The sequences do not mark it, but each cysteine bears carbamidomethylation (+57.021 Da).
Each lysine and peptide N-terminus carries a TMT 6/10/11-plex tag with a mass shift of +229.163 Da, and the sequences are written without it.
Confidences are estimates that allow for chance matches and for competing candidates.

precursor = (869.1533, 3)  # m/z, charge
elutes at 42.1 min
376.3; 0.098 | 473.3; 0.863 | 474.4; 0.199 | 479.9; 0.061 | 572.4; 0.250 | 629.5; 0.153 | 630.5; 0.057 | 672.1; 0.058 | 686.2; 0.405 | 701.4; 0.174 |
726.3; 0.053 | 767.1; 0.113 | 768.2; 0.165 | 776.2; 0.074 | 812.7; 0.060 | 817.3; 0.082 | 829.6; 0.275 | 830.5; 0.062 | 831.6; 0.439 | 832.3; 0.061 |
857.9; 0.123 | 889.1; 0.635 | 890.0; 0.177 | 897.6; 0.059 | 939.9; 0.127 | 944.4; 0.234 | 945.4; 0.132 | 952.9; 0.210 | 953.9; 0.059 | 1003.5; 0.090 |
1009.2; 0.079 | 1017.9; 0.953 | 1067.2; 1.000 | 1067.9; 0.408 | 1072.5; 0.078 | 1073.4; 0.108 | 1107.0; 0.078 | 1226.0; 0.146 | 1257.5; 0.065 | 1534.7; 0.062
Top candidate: KNEELGQLYQDQEVPK
Certainty: 99%
Alternative assignments: none close
Elemental formula: C107[13C]12H192N25[15N]3O36; Explained intensity: 64%; Backbone bonds with an ion: 7 of 15; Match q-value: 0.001; Measured neutral mass: 2604.438 Da; Order not fixed by the main ion series: K1-Q7, Y9-Q10, Q12-E13
Ions assigned: 376.3 y1 | 473.3 y2 | 474.4 y2 M+1 | 572.4 y3 | 629.5 b7++ | 686.2 b8++ | 701.4 y4 or b2 | 829.6 y5 | 831.6 b10++ | 944.4 y6 | 945.4 y6 M+1 | 952.9 y14++ or b12++ | 1017.9 b13++ | 1067.2 b14++ | 1257.5 b7

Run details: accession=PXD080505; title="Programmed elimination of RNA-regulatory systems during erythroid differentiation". Species listed for the study: Homo sapiens and Mus musculus. The study asks how the CTLH (GID) ubiquitin ligase complex, directed by YPEL5, eliminates RNA-regulatory proteins during late erythropoiesis. These runs are the 12 basic reversed-phase fractions of one TMT-multiplexed proteomics experiment on sorted blood reticulocytes, apparently comparing mice deficient in UBE2H or MAEA (CTLH pathway components) with controls. enzyme=trypsin. Fragmentation was carried out by CID. Low-resolution MS/MS; allow 0.5 m/z on fragment masses.